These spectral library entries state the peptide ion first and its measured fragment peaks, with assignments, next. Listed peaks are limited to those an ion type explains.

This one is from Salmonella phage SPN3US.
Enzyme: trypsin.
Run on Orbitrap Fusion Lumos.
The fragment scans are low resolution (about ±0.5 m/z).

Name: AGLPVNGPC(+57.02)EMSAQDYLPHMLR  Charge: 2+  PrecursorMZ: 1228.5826
129.1 → 7 (b2)
175.1 → 30 (y1)
214.1 → 8 (a3)
288.2 → 11 (y2)
311.2 → 26 (a4)
339.2 → 7 (b4)
410.2 → 13 (a5)
419.3 → 13 (y3)
438.2 → 8 (b5)
556.3 → 8 (y4)
581.2 → 8 (a7)
592.2 → 11 (b7-NH3)
653.3 → 100 (y5)
654.2 → 13 (y5 13C)
766.3 → 14 (y6)
924.6 → 9 (y15²⁺)
929.4 → 26 (y7)
952.7 → 8 (y16²⁺)
1009.8 → 8 (y17²⁺)
1044.4 → 13 (y8)
1107.9 → 7 (y19²⁺)
1172.5 → 11 (y9)
1243.5 → 14 (y10)
1330.6 → 10 (y11)
Confidence in the match: 99%

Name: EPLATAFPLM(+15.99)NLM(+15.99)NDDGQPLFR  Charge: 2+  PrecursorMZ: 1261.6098
120.2 → 12 (F immonium)
175.0 → 33 (y1)
199.1 → 21 (a2)
227.1 → 12 (b2)
322.3 → 39 (y2)
340.3 → 16 (b3)
383.2 → 21 (a4)
393.2 → 27 (b4-H2O)
411.2 → 13 (b4)
494.3 → 42 (b5-H2O)
512.3 → 26 (b5)
532.3 → 100 (y4)
533.3 → 23 (y4 13C)
565.3 → 61 (b6-H2O)
566.4 → 12 (b6-H2O 13C)
583.3 → 42 (b6)
717.4 → 64 (y6)
730.3 → 17 (b7)
832.4 → 29 (y7)
833.3 → 19 (y7 13C)
896.9 → 24 (y15²⁺)
970.7 → 12 (y16²⁺)
1061.4 → 19 (y9)
1062.4 → 13 (y9 13C)
Confidence in the match: 99%

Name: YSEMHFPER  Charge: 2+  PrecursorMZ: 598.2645
110.1 → 57 (H immonium)
157.2 → 24 (y1-H2O)
175.2 → 79 (y1)
223.2 → 33 (a2)
233.1 → 28 (b2-H2O)
251.1 → 25 (b2)
343.1 → 60 (y5²⁺)
362.2 → 36 (b3-H2O)
380.2 → 32 (b3)
398.2 → 24 (b6²⁺)
401.2 → 82 (y3)
516.8 → 51 (y8²⁺)
548.3 → 100 (y4)
589.4 → 47 (p-H2O²⁺)
648.2 → 18 (b5)
685.3 → 86 (y5)
816.4 → 34 (y6)
945.4 → 33 (y7)
1032.5 → 21 (y8)
Confidence in the match: 99%